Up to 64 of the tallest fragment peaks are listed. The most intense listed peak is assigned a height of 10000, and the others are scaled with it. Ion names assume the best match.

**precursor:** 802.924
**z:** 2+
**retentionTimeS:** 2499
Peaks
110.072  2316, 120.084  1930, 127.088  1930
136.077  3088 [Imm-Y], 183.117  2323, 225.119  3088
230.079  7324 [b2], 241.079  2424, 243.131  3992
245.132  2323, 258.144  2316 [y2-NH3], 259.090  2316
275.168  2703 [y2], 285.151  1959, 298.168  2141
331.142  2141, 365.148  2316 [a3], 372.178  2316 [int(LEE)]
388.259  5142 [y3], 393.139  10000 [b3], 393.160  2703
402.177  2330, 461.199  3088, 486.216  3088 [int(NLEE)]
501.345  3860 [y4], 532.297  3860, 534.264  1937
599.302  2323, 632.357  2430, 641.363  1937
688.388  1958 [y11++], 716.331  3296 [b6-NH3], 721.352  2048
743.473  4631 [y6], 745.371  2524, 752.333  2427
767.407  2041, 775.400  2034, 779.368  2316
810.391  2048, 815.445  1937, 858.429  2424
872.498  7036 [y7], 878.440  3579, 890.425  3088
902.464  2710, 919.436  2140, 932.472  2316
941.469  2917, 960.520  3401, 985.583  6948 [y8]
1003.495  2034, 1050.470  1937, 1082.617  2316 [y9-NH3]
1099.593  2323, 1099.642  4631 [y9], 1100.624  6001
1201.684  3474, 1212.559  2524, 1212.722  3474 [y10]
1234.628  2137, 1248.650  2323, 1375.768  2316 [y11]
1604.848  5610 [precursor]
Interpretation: NDYLNLEELLLQK
Reliability: 0.90
Modifications: none | Formula: C72H117N17O24 | Intensity explained: 43% | Observed mass: 1603.833 Da

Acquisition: Material from Taenia hydatigena was analysed. Proteolysis: trypsin. The measurements were made on TripleTOF 5600.